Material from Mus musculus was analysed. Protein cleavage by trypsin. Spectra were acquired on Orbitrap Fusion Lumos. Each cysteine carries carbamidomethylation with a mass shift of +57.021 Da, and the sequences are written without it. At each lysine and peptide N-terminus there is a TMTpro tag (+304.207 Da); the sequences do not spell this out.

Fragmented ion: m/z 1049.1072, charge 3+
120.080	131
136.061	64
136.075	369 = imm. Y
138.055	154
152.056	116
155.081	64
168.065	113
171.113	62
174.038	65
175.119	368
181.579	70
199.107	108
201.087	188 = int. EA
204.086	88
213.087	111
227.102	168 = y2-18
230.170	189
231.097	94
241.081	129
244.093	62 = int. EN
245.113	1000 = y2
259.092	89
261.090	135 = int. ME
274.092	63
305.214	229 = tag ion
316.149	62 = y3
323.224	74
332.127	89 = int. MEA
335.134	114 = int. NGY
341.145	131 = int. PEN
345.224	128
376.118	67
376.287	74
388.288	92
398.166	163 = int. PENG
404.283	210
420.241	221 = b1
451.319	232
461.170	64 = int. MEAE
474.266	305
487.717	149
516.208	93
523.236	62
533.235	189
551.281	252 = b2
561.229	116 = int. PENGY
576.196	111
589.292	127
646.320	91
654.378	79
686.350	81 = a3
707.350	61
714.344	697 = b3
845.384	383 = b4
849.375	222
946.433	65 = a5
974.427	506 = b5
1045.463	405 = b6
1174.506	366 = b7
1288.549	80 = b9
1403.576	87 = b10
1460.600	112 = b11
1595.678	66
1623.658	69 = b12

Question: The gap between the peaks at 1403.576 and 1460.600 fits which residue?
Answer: Gap 57.024: glycine (G), residue mass 57.021.

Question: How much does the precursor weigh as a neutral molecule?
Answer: A neutral mass of 3144.300 Da follows from (m/z − 1.00728) × 3.

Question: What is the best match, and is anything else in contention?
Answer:
1) DMYMEAEGGDGYMAPENGYLMEAAPE (very strong)